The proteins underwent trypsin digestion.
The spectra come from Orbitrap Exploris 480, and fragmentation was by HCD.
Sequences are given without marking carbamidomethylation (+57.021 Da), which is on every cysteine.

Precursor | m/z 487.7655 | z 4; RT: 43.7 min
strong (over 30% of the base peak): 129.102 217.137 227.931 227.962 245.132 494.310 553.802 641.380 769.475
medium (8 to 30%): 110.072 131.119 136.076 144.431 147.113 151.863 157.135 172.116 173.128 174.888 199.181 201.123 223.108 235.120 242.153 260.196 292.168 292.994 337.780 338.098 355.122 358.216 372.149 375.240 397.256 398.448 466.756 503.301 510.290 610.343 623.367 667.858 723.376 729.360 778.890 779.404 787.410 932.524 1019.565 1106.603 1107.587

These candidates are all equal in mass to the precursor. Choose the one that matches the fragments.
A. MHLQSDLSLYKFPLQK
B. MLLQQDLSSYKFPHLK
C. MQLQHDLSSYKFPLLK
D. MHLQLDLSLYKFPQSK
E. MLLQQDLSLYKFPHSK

Answer: B

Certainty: 99%
Annotated peaks:
mz,ion
147.11,y1 +K
260.20,y2 +L
397.26,y3 +H
494.31,y4 +P
641.38,y5 +F
769.48,y6 +K
932.52,y7 +Y
1019.57,y8 +S
510.29,y8(2+)
1106.60,y9 +S
553.80,y9(2+)
610.34,y10(2+) +L
667.86,y11(2+) +D
245.13,b2 +ML
358.22,b3 +L
729.36,b6 +QQD
129.10,y1-H2O
723.38,y12-NH3(2+)
787.41,y13-NH3(2+)
217.14,a2
173.13,int. LS-CO
201.12,int. LS
235.12,int. PH
292.17,int. YK
372.15,int. QQD
110.07,imm. H
136.08,imm. Y